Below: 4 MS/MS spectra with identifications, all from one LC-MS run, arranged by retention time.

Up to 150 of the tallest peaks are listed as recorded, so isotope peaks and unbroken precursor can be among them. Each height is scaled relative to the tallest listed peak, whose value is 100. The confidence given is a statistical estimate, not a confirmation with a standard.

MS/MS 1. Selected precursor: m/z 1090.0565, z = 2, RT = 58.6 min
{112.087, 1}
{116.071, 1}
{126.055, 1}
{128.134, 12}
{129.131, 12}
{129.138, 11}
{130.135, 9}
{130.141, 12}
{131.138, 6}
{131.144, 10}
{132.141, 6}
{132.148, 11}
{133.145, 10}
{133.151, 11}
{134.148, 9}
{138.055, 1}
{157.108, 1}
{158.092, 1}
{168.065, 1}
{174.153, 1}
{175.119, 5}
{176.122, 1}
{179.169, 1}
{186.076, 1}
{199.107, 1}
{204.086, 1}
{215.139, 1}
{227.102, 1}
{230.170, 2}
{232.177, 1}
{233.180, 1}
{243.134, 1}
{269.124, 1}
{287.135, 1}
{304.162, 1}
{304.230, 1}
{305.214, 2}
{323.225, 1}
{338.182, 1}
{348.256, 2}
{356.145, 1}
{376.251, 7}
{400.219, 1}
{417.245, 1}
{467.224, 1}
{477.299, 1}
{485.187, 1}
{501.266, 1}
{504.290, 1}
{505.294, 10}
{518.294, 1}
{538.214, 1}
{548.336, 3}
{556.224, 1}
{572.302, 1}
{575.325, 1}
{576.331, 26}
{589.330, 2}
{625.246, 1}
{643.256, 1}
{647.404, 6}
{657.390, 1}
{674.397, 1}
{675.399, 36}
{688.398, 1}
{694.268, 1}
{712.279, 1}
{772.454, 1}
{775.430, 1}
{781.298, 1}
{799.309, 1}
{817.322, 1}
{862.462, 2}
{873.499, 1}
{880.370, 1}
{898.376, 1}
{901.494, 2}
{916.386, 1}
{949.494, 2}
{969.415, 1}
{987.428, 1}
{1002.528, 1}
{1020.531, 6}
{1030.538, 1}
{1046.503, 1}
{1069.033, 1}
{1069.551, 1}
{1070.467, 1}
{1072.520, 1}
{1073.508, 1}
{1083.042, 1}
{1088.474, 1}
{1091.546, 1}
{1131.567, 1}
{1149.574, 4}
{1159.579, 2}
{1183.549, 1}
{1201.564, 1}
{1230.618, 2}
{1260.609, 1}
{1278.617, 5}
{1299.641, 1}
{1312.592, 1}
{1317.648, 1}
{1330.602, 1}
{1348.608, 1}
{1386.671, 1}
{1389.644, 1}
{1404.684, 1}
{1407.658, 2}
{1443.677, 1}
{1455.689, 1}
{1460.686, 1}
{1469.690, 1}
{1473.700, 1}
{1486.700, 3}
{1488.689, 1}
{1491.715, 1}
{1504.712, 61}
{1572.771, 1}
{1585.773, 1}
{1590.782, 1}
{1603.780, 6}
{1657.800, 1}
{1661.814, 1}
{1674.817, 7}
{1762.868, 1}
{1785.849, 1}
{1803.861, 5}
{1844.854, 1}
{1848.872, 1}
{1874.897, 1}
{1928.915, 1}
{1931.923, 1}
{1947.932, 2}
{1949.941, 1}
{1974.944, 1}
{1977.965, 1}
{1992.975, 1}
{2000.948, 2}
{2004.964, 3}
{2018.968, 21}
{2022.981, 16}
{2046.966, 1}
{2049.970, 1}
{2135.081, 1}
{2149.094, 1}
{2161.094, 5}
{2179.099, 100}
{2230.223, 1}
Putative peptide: [TMTpro]-AEAVPEEEASSSVATLER
P(correct): 99%
Alternatives: none
Precursor error: +0.4 ppm
Explained intensity: 85%
Observed mass: 2178.098 Da
Annotation:
175.119  y1+
304.162  y2+
417.245  y3+
518.294  y4+
589.330  y5+
688.398  y6+
775.430  y7+
862.462  y8+
949.494  y9+
1020.531  y10+
1149.574  y11+
1278.617  y12+
1407.658  y13+
1504.712  y14+
1603.780  y15+
1674.817  y16+
1803.861  y17+
376.251  b1+
505.294  b2+
576.331  b3+
675.399  b4+
772.454  b5+
901.494  b6+
1030.538  b7+
1159.579  b8+
1230.618  b9+
1317.648  b10+
1404.684  b11+
1491.715  b12+
1590.782  b13+
1661.814  b14+
1762.868  b15+
157.108  y1-H2O+
158.092  y1-NH3+
287.135  y2-NH3+
400.219  y3-NH3+
501.266  y4-NH3+
572.302  y5-NH3+
1002.528  y10-H2O+
1131.567  y11-H2O+
1260.609  y12-H2O+
1389.644  y13-H2O+
1486.700  y14-H2O+
1585.773  y15-H2O+
1657.800  y16-NH3+
1785.849  y17-H2O+
657.390  b4-H2O+
1299.641  b10-H2O+
1386.671  b11-H2O+
1473.700  b12-H2O+
1572.771  b13-H2O+
348.256  a1+
477.299  a2+
548.336  a3+
647.404  a4+
873.499  a6+
2179.099  parent+
199.107  internal PE-CO
215.139  internal TL
227.102  internal PE
243.134  internal LE
356.145  internal PEE
485.187  internal PEEE
556.224  internal PEEEA
643.256  internal PEEEAS
112.087  Imm-R-NH3
305.214  whole tag
128.134  reporter ion
129.131  reporter ion
129.138  reporter ion
130.135  reporter ion
130.141  reporter ion
131.138  reporter ion
131.144  reporter ion
132.141  reporter ion
132.148  reporter ion
133.145  reporter ion
133.151  reporter ion
134.148  reporter ion
176.122  y1+ 13C

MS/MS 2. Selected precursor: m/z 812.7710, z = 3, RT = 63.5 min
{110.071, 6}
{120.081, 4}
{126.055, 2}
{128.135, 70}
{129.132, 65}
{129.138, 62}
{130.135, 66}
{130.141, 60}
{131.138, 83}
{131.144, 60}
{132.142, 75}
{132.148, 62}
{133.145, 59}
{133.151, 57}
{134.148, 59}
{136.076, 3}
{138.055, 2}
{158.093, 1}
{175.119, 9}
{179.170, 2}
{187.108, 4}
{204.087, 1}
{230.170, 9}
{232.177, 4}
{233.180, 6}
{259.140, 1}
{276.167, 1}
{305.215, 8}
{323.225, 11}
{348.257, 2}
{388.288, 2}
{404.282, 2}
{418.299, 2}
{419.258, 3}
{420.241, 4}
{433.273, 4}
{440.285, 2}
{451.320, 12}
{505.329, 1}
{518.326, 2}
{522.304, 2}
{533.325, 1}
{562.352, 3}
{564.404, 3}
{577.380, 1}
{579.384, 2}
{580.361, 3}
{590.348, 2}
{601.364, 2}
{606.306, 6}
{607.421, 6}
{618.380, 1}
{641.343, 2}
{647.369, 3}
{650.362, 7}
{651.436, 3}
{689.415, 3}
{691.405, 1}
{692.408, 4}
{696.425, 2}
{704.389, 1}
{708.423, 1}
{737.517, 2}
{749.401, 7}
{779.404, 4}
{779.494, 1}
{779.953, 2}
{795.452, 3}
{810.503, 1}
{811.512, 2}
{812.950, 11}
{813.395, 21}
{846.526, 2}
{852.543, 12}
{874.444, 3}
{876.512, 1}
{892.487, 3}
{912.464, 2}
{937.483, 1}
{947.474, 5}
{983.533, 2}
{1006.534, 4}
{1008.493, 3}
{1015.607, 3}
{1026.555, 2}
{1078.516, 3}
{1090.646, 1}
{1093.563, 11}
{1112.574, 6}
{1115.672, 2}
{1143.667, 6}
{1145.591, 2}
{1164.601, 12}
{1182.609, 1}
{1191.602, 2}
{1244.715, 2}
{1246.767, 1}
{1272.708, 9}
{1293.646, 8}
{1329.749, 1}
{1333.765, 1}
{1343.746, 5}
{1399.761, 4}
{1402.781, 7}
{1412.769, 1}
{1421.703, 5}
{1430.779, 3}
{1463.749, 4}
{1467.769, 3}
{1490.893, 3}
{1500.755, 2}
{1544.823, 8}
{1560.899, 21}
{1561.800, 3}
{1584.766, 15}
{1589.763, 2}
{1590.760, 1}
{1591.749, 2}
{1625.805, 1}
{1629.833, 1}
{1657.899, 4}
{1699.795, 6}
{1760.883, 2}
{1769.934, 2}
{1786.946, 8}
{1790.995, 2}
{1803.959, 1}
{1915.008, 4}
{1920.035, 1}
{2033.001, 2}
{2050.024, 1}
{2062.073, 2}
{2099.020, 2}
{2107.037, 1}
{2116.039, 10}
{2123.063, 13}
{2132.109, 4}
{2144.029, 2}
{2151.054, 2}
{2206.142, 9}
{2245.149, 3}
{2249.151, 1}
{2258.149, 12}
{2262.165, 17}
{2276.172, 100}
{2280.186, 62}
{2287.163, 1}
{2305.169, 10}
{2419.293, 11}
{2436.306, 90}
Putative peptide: [TMTpro]-K[TMTpro]DYQEASNLEQFVTR
P(correct): 99%
Alternatives: none
Precursor error: -1.2 ppm
Explained intensity: 66%
Taxon: Rattus norvegicus
Observed mass: 2435.291 Da
Annotation:
175.119  y1+
276.167  y2+
522.304  y4+
650.362  y5+
779.404  y6+
892.487  y7+
1006.534  y8+
1093.563  y9+
1164.601  y10+
1293.646  y11+
1421.703  y12+
1584.766  y13+
1699.795  y14+
737.517  b1+
852.543  b2+
1015.607  b3+
1143.667  b4+
1272.708  b5+
1343.746  b6+
1430.779  b7+
1544.823  b8+
1657.899  b9+
1786.946  b10+
1915.008  b11+
2062.073  b12+
158.093  y1-NH3+
259.140  y2-NH3+
1412.769  b7-H2O+
1769.934  b10-NH3+
2245.149  b14-NH3+
1115.672  a4+
1244.715  a5+
1402.781  a7+
2436.306  parent+
120.081  Imm-F
136.076  Imm-Y
305.215  whole tag
128.135  reporter ion
129.132  reporter ion
129.138  reporter ion
130.135  reporter ion
130.141  reporter ion
131.138  reporter ion
131.144  reporter ion
132.142  reporter ion
132.148  reporter ion
133.145  reporter ion
133.151  reporter ion
134.148  reporter ion

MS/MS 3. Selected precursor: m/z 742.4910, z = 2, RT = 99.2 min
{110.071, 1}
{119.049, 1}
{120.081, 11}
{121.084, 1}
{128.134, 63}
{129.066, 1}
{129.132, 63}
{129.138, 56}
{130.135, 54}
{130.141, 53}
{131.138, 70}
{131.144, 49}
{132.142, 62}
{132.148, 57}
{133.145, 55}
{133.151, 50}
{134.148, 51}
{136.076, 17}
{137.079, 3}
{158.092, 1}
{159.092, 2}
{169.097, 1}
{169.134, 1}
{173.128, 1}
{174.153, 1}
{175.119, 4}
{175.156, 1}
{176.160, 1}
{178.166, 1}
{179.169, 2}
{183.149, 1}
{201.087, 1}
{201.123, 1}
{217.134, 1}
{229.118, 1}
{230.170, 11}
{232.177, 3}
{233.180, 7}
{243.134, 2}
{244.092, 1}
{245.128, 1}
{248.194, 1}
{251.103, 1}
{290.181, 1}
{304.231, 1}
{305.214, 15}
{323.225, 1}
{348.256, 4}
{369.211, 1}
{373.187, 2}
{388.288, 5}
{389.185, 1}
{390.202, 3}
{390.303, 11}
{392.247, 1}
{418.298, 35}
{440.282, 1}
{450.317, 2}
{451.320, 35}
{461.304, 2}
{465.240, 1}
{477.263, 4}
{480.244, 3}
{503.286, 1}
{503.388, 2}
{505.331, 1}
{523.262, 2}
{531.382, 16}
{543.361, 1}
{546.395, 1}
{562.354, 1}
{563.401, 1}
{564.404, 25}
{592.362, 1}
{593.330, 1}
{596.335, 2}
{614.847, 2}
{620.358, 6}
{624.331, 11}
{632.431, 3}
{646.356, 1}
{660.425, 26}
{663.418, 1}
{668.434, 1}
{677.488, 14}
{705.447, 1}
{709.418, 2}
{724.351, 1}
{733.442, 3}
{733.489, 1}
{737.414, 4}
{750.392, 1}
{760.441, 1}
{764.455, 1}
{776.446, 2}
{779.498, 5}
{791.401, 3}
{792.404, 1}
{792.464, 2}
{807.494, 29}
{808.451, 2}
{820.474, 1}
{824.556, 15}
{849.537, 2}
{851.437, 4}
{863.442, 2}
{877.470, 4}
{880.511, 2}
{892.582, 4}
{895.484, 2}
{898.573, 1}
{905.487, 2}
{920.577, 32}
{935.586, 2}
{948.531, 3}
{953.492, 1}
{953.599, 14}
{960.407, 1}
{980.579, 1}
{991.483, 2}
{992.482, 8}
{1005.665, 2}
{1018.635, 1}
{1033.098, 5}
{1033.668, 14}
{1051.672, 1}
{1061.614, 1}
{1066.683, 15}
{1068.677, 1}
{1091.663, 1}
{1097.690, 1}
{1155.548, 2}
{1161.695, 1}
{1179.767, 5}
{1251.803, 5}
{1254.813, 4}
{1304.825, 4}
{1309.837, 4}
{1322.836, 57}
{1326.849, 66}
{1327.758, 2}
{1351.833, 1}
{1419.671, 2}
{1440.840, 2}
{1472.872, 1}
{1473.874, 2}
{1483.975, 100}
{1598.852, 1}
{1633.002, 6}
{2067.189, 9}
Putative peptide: [TMTpro]-LIEFLLK[TMTpro]
P(correct): 99%
Alternatives: none
Precursor error: +0.2 ppm
Explained intensity: 75%
Taxon: Rattus norvegicus
Observed mass: 1482.967 Da
Annotation:
451.320  y1+
564.404  y2+
677.488  y3+
824.556  y4+
953.599  y5+
1066.683  y6+
418.298  b1+
531.382  b2+
660.425  b3+
807.494  b4+
920.577  b5+
1033.668  b6+
546.395  y2-H2O+
935.586  y5-H2O+
390.303  a1+
503.388  a2+
632.431  a3+
779.498  a4+
892.582  a5+
1005.665  a6+
733.489  parent-H2O++
1483.975  parent+
390.202  internal IEF
503.286  internal IEFL
120.081  Imm-F
305.214  whole tag
128.134  reporter ion
129.132  reporter ion
129.138  reporter ion
130.135  reporter ion
130.141  reporter ion
131.138  reporter ion
131.144  reporter ion
132.142  reporter ion
132.148  reporter ion
133.145  reporter ion
133.151  reporter ion
134.148  reporter ion
121.084  Imm-F 13C

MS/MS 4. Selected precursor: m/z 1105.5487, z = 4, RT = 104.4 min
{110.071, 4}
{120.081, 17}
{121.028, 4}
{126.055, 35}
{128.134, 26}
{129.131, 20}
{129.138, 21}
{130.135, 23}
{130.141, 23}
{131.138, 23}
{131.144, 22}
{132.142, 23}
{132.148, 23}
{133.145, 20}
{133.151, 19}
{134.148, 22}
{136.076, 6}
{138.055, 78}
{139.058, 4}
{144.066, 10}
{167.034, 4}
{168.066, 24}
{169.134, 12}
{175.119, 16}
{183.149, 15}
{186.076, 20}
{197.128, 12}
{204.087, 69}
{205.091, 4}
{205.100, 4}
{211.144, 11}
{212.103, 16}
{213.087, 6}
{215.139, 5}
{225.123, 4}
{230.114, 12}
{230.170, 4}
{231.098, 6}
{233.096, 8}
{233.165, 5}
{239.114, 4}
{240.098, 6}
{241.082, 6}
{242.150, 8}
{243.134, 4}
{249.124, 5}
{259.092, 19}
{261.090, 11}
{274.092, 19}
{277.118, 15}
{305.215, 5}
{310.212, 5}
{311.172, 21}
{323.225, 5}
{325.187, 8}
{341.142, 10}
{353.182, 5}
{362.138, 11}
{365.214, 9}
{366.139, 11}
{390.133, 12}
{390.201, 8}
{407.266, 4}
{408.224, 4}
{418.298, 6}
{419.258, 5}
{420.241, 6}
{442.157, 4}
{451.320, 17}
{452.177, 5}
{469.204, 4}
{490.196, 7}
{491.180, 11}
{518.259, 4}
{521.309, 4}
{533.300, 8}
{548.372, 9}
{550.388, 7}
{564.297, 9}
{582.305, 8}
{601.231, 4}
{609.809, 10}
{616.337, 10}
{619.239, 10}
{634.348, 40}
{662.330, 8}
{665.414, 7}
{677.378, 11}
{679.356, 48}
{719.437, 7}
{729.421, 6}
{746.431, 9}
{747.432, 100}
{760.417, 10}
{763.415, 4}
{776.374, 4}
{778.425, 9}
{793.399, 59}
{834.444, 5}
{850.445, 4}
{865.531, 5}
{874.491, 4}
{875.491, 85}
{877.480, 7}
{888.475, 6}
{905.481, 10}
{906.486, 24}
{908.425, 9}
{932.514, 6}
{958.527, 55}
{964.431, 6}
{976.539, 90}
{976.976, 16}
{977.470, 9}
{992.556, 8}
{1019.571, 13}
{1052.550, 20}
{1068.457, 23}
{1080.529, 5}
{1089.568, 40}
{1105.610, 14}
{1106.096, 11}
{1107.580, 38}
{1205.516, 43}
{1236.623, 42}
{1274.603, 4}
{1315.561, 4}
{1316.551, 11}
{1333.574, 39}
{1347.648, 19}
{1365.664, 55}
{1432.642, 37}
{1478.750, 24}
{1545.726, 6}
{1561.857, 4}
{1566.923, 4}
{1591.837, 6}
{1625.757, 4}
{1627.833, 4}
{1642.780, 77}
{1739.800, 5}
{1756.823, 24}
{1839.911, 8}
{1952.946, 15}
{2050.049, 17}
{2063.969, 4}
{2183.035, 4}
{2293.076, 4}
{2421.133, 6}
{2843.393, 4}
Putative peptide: [TMTpro]-NNTIQTMEELLFELQQTEPVNPIVQHC[Carbamidomethyl]DNPPFYR
P(correct): 99%
Alternatives: none
Precursor error: +0.5 ppm
Explained intensity: 72%
Observed mass: 4418.166 Da
Annotation:
175.119  y1+
582.305  y4+
679.356  y5+
793.399  y6+
908.425  y7+
1068.457  y8+
1205.516  y9+
1333.574  y10+
1432.642  y11+
1545.726  y12+
1642.780  y13+
1756.823  y14+
1952.946  y16+
976.976  y16++
2183.035  y18+
419.258  b1+
533.300  b2+
634.348  b3+
747.432  b4+
875.491  b5+
976.539  b6+
1107.580  b7+
1236.623  b8+
1365.664  b9+
1478.750  b10+
1591.837  b11+
564.297  y4-H2O+
662.330  y5-NH3+
776.374  y6-NH3+
1315.561  y10-H2O+
1316.551  y10-NH3+
1625.757  y13-NH3+
1739.800  y14-NH3+
2063.969  y17-H2O+
2293.076  y19-H2O+
2421.133  y20-H2O+
616.337  b3-H2O+
729.421  b4-H2O+
958.527  b6-H2O+
1089.568  b7-H2O+
1347.648  b9-H2O+
719.437  a4+
169.134  internal PV-CO
183.149  internal PI-CO
197.128  internal PV
205.100  internal TM-CO
211.144  internal PI
212.103  internal NP
213.087  internal TE-H2O
215.139  internal TI
225.123  internal EL-H2O
230.114  internal QT
231.098  internal TE
233.096  internal TM
241.082  internal EE-H2O
242.150  internal IQ
243.134  internal EL
249.124  internal FE-CO
259.092  internal EE
261.090  internal ME
277.118  internal FE
310.212  internal PIV
311.172  internal PVN
325.187  internal NPI
362.138  internal TME
390.133  internal MEE
390.201  internal LFE
408.224  internal PVNP
490.196  internal QTME
491.180  internal TMEE
518.259  internal FELQ
521.309  internal PVNPI
110.071  Imm-H
120.081  Imm-F
136.076  Imm-Y
305.215  whole tag
128.134  reporter ion
129.131  reporter ion
129.138  reporter ion
130.135  reporter ion
130.141  reporter ion
131.138  reporter ion
131.144  reporter ion
132.142  reporter ion
132.148  reporter ion
133.145  reporter ion
133.151  reporter ion
134.148  reporter ion
977.470  y16++ 13C

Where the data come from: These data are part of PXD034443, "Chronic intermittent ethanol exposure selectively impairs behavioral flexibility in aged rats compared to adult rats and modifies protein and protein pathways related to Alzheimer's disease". The sample was sourced from Rattus norvegicus. Sample conditions: material: hippocampus; time: aged (70 weeks old at start); tmt mix: ethanol gavage and water gavage rats; fraction: 1. Proteolysis: trypsin. The instrument was Q Exactive HF.